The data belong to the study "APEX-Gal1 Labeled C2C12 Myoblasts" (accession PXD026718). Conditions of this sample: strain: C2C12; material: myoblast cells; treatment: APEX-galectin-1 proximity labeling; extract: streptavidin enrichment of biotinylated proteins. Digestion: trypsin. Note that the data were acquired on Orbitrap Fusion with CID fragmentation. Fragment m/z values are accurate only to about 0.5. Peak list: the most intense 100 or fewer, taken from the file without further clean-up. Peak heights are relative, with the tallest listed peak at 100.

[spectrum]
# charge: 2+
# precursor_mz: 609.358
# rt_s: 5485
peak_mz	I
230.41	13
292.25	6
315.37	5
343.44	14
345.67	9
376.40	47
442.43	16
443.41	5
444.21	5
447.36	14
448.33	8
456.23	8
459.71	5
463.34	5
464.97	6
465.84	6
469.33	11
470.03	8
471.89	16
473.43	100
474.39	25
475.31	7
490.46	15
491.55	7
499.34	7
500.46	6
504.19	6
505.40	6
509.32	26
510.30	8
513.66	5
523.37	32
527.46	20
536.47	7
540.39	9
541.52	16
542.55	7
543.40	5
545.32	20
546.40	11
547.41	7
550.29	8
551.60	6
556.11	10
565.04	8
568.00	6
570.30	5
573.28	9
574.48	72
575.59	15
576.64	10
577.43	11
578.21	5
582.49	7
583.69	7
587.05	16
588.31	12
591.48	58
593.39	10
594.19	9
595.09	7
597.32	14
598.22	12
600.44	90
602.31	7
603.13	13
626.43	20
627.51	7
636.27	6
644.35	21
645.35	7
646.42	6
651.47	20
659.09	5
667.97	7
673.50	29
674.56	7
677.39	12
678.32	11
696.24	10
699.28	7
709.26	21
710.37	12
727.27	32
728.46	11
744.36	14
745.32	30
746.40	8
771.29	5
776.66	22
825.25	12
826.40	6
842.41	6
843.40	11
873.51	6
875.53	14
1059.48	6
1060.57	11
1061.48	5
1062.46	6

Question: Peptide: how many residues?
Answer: It contains 9 residues.

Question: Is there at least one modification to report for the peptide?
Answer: Yes, specifically a TMT 6/10/11-plex tag on K9.

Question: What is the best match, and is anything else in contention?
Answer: TVSWAVTPK(tmt) [99%]

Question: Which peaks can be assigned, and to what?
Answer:
473.43: y(2)
600.44: parent-H2O^2
574.48: y(3)
376.40: y(1)
745.32: b(7)
673.50: y(4)
509.32: y(7)^2
644.35: b(6)
626.43: b(6)-H2O
545.32: b(5)
575.59: y(3) iso1
746.40: b(7) iso1
627.51: b(6)-H2O iso1
645.35: b(6) iso1
674.56: y(4) iso1
465.84: y(6)^2

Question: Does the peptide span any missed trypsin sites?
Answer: None present.

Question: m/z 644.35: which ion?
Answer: That peak, m/z 644.35, is b(6): the first 6 residues (TVSWAV), charge 1+.